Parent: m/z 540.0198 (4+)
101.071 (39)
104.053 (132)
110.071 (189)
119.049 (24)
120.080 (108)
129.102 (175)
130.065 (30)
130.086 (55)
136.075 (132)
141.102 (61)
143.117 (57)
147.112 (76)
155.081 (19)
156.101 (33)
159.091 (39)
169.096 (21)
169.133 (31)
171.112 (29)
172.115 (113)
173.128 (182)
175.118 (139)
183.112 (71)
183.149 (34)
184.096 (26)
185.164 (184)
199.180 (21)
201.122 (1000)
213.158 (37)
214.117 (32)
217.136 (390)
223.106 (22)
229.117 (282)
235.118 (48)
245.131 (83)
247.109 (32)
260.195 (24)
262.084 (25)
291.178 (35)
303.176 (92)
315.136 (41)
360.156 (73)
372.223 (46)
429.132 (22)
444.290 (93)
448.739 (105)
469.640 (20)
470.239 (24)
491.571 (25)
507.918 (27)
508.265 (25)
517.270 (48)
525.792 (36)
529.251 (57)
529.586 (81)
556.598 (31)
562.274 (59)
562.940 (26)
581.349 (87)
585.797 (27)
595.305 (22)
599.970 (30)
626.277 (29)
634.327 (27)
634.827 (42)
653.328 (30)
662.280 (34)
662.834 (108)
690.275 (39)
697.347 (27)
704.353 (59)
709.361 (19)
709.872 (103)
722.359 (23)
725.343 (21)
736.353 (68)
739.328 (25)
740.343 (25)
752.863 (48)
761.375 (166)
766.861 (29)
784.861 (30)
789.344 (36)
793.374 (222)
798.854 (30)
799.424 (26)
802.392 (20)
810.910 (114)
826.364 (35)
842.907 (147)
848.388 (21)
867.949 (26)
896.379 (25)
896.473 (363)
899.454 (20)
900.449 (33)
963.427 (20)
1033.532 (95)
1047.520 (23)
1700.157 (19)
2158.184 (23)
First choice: DLMIVNM(ox)GPHHPSMHGVLR (prob. 99%)
PTMs: oxidation on M7; Theoretical neutral mass: 2156.0442 Da; Precursor mass error: +2.7 ppm; Bond coverage: 14 of 18; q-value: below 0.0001; Neutral mass: 2156.050 Da; Residues whose order the peaks leave open: D1-L2, S13-M14, G16-L18
Peak identities: 104.05 [imm M], 110.07 [imm H], 155.08 [int. GP], 175.12 [y1], 185.16 [int. IV-CO], 201.12 [a2], 213.16 [int. IV], 214.12 [int. VN], 217.14 [int. LM-CO], 229.12 [b2], 235.12 [int. PH], 245.13 [int. LM], 262.08 [int. NM(ox)], 291.18 [y5++], 360.16 [b3], 444.29 [y4], 448.74 [y8++], 508.27 [y9-H2O++], 517.27 [y9++], 529.25 [y14+++], 529.59 [y14+++ isotope], 562.27 [y15+++], 581.35 [y5], 585.80 [y10++], 599.97 [y16+++], 634.33 [y11++], 634.83 [y11++ isotope], 662.83 [y12++], 704.35 [y13-CH4SO++], 736.35 [y13++], 761.38 [y14-CH4SO++], 784.86 [y14-NH3++], 793.37 [y14++], 799.42 [y7], 810.91 [y15-CH4SO++], 842.91 [y15++], 896.47 [y8], 899.45 [y16++], 1033.53 [y9]

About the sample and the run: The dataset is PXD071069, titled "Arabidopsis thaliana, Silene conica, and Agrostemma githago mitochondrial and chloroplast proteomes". Protein cleavage by trypsin. MS/MS on Q Exactive HF, fragmentation by HCD.